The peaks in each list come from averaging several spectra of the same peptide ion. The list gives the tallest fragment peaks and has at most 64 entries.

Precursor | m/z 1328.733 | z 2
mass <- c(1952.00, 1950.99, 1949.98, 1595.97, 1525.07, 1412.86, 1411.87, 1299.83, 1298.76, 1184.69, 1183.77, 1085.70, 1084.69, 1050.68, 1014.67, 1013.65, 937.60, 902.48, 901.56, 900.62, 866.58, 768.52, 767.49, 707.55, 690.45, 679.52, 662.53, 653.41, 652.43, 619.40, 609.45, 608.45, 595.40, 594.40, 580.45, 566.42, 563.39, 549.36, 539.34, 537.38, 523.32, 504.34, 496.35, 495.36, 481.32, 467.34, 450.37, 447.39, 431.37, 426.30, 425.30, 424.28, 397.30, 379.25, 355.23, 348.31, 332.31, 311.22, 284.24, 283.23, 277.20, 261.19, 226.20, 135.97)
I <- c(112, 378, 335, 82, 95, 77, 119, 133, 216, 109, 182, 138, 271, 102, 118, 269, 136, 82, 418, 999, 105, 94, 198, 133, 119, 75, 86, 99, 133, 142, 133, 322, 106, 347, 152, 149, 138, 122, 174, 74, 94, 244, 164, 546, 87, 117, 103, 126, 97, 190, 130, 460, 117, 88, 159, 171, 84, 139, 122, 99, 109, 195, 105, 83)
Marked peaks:
y4 447.39
y5 +G 504.34
y6 +D 619.40
y7 +A 690.45
y9 +PL 900.62
y10 +L 1013.65
y11 +A 1084.69
y12 +V 1183.77
y13 +D 1298.76
y14 +L 1411.87
y15 +L 1525.07
y16 +A 1595.97
y19 +PQE 1949.98
b2 +IF 261.19
b3 +Y 424.28
b4 +L 537.38
b5 +A 608.45
b6 +V 707.55
a5 580.45
a6 679.52
b3 isotope 425.30
b5 isotope 609.45
y9 isotope 901.56
y10 isotope 1014.67
y11 isotope 1085.70
y12 isotope 1184.69
y13 isotope 1299.83
y14 isotope 1412.86
y19 isotope 1950.99
Plausible peptides:
1. IFYLAVPQEALLDVALPLADGAQTK, near certain, 99%
PTMs: none; Calculated monoisotopic mass: 2655.4524 Da; Matched intensity: 56%; Bond coverage: 17 of 24

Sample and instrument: Sampled organism(s): Zea mays. How were the ions fragmented? By HCD. Fragments were measured at unit resolution, so match them within 0.5 m/z.